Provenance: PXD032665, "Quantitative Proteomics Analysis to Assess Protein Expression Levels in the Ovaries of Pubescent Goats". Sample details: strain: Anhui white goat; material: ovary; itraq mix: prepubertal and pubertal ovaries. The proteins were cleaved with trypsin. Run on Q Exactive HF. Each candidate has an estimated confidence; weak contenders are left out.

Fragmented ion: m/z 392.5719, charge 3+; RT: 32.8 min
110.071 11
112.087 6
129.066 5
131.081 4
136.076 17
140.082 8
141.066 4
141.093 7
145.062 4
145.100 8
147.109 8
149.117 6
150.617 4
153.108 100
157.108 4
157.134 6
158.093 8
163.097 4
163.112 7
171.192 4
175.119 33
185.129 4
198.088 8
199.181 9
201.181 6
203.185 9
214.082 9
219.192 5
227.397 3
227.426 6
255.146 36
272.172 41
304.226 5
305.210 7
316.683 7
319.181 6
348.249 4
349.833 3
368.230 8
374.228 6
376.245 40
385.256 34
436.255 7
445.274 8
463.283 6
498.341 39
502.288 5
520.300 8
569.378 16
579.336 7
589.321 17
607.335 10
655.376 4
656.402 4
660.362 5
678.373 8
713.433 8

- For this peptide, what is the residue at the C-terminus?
  It is arginine (R).

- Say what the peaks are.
  y2 (272.17), y4 (498.34), y2-NH3 (255.15), y3 (385.26), y1 (175.12), b4-H2O (589.32), y5 (569.38), b4 (607.34), b3 (520.30), y3-NH3 (368.23), b2-H2O (445.27), y7 (713.43), b5 (678.37), y1-NH3 (158.09), a4 (579.34), b2 (463.28), immonium R-NH3 (112.09), int(AL-CO) (157.13), b5-H2O (660.36), b3-H2O (502.29), y1-H2O (157.11), int(AL) (185.13), int(SG) (145.06)

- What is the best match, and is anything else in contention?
  [iTRAQ8plex]-ASGSALLPR 99%

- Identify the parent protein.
  Spliceosome associated factor 3, U4/U6 recycling protein (SART3, A0A452FI92), residues 910 to 918.

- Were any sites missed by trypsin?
  Zero missed sites.